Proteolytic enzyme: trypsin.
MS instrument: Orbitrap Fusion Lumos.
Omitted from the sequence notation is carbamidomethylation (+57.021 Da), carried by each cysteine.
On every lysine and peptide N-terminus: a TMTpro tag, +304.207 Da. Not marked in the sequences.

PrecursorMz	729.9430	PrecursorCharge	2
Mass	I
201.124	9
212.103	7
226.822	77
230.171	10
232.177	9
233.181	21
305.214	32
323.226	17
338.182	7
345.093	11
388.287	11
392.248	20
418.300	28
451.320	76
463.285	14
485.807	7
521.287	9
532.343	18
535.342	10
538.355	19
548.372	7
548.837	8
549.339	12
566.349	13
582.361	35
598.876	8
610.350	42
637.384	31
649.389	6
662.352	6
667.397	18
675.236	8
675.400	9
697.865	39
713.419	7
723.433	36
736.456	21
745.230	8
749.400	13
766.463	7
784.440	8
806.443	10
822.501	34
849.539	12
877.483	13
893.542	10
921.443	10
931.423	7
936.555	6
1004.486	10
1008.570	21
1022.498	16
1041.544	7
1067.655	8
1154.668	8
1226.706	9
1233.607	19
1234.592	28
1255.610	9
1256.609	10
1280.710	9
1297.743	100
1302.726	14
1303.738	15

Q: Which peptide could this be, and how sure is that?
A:
1. SAFIVADK: almost certain

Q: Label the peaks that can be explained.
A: 451.32 -> y(1) | 610.35 -> b(3) | 723.43 -> b(4) | 582.36 -> a(3) | 822.50 -> b(5) | 305.21 -> whole tag | 637.38 -> y(3) | 1008.57 -> b(7) | 736.46 -> y(4) | 392.25 -> b(1) | 463.29 -> b(2) | 566.35 -> y(2) | 849.54 -> y(5) | 893.54 -> b(6) | 1067.66 -> y(7)

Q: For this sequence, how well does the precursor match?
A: The expected m/z is 729.9442, making the error -1.7 ppm.

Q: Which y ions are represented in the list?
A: y1, y2, y3, y4, y5 and y7.

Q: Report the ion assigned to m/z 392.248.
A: What appears at m/z 392.248 is b(1), namely the first residue (S), charge 1+.